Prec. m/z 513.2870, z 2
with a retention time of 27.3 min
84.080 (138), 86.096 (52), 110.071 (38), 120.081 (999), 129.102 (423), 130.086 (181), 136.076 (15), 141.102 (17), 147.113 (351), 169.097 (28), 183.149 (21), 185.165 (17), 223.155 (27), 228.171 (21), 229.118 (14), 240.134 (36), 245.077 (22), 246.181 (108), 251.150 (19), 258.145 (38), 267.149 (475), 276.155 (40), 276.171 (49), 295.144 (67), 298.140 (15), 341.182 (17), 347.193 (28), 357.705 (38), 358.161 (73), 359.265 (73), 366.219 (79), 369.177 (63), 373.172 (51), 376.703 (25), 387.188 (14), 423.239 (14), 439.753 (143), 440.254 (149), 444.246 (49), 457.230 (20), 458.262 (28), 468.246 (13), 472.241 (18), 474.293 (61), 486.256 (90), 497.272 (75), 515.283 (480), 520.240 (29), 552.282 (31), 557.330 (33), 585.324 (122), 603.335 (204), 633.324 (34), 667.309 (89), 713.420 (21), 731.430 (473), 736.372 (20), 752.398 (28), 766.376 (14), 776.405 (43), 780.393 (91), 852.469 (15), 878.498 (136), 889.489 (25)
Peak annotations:
- 147.113: y1
- 246.181: y2
- 359.265: y3
- 474.293: y4
- 603.335: y5
- 731.430: y6
- 366.219: y6²⁺
- 878.498: y7
- 439.753: y7²⁺
- 295.144: b2
- 423.239: b3
- 552.282: b4
- 667.309: b5
- 780.393: b6
- 129.102: y1-H2O
- 130.086: y1-NH3
- 228.171: y2-H2O
- 585.324: y5-H2O
- 713.420: y6-H2O
- 357.705: y6-NH3²⁺
- 267.149: a2
- 752.398: a6
- 229.118: int(DI)
- 240.134: int(KE-H2O)
- 245.077: int(ED)
- 258.145: int(KE)
- 276.171: int(FK)
- 358.161: int(EDI)
- 373.172: int(KED)
- 457.230: int(EDIV)
- 486.256: int(KEDI)
- 520.240: int(FKED)
- 84.080: K-NH3 immonium
- 86.096: L/I immonium
- 120.081: F immonium
- 440.254: y7²⁺ 13C
Candidates: {"FFKEDIVK": "99%"}
PTMs: none | Theoretical neutral mass: 1024.5593 Da | Mass error: +0.1 ppm | Explained intensity: 80% | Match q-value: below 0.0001 | Neutral mass: 1024.559 Da

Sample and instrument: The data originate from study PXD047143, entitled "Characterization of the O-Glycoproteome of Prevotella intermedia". The biological material was derived from Prevotella intermedia ATCC 25611 = DSM 20706. Experimental condition: strain: ATCC 25611. Proteolysis was carried out with trypsin. The experiment used Orbitrap Fusion Lumos as its mass spectrometer.